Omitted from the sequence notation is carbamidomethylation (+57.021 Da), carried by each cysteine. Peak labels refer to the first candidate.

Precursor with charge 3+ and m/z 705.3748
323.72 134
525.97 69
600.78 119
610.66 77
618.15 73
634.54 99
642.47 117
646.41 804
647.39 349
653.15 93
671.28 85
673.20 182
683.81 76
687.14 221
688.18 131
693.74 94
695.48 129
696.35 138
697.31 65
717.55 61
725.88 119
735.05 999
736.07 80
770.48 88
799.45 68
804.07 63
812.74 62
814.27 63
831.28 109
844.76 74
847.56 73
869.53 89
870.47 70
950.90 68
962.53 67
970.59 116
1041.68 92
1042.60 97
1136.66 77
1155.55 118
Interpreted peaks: 646.41 y6, 323.72 y6++, 717.55 y7, 831.28 y8, 673.20 y13++, 844.76 y16++, 950.90 y18++, 671.28 b6, 770.48 b7, 869.53 b8, 1041.68 b10, 642.47 b12++, 735.05 b14++, 847.56 b17++, 970.59 b19++, 1136.66 b11-H2O, 725.88 b14-H2O++, 647.39 y6 isotope
Candidates:
- ITVIEDVVDGLENAPGAFVR, fairly high
PTMs: none
Molecular formula: C94H152N24O31
Monoisotopic mass: 2113.1055 Da
Precursor error: -1.4 ppm
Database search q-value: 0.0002
From protein: Uncharacterized protein (KP509_22G010600, A0A8T2S5W7)
Position in protein: 310-329
Organism: Ceratopteris richardii
Stretches of unproven order: I1-T2, V3-I4, E5-D6, D9-G10, L11-E12, P15-A17, F18-V19

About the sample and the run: The biological material was derived from Ceratopteris richardii. Sample details: run type: fraction series; material: frond extract; extract: native extract, size exclusion chromatography. The digesting enzyme was trypsin. Measurements were performed with Orbitrap Fusion as the instrument. MS2 resolution: low (0.5 m/z tolerance).